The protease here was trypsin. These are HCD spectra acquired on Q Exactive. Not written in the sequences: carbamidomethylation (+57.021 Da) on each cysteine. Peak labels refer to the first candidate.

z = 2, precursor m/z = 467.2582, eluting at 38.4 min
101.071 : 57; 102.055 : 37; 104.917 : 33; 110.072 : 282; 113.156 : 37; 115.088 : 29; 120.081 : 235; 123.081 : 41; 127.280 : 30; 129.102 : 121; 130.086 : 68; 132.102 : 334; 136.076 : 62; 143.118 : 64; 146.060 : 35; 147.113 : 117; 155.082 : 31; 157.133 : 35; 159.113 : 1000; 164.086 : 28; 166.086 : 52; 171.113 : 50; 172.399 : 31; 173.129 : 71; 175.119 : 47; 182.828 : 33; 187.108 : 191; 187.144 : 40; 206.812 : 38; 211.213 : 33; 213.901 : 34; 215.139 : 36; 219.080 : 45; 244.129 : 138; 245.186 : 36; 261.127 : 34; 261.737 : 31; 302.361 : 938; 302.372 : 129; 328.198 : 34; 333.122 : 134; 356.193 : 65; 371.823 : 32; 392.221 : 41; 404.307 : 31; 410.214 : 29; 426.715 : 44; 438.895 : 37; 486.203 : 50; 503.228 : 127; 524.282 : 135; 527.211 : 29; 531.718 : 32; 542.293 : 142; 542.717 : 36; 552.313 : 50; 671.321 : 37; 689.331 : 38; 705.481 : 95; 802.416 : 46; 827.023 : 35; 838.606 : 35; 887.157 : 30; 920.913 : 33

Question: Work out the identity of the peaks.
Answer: 132.102 [y1 +L], 245.186 [y2 +I], 392.221 [y3 +M(+15.99)], 187.108 [b2 +SV], 244.129 [b3 +G], 542.293 [b6 +INA], 689.331 [b7 +M(+15.99)], 802.416 [b8 +I], 524.282 [b6-H2O], 671.321 [b7-H2O], 159.113 [a2], 333.122 [internal NAM(+15.99)], 356.193 [internal GINA]

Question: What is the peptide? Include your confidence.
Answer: SVGINAM(+15.99)IL, probability 99%

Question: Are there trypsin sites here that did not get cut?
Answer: No missed cleavages.

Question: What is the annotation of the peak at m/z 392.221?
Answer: The ion y3 accounts for m/z 392.221: the last 3 residues (MIL), charge 1+.

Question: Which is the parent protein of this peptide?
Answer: DNA translocase FtsK (JBJ86_14875, A0A129WBF9), residues 458 to 466 (other genes whose proteins hold it: 4).

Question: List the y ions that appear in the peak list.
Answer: y1, y2 and y3.